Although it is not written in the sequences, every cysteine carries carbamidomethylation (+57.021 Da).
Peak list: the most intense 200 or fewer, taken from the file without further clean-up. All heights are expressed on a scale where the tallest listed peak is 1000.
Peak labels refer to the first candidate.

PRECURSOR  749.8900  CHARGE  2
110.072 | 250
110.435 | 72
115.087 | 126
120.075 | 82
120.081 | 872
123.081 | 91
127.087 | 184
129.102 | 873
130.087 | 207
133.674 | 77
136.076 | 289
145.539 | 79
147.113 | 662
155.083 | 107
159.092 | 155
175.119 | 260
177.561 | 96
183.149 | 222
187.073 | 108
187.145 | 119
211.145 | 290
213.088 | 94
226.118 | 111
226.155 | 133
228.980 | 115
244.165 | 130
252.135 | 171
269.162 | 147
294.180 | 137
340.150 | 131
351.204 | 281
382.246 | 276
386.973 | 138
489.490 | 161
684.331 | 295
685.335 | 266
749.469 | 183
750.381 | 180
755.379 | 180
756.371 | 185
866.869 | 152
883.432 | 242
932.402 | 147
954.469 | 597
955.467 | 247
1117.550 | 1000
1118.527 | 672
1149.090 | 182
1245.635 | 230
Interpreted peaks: 147.113 y1, 294.180 y2, 351.204 y3, 684.331 y6, 755.379 y7, 883.432 y8, 954.469 y9, 1117.550 y10, 1245.635 y11, 382.246 b3, 130.087 y1-NH3, 129.102 a1, 226.155 a2, 187.073 int. EG, 120.081 Imm-F, 136.076 Imm-Y, 685.335 y6 isotope, 955.467 y9 isotope
Peptide candidates:
1. [Carbamyl]-LPKYAQAGFEGFK, confident
Modified residues: carbamylation on the N-terminus | Calculated mass: 1497.7616 Da | Explained intensity: 57% | Bond coverage: 9 of 12 | Stretches of unproven order: L1-P2, G8-E10

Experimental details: Organism of origin: Homo sapiens. Sample conditions: strain: HEK293T; material: cells; method: Q Exactive, data-dependent MS/MS. Protease for the digest: trypsin. Fragmented using HCD.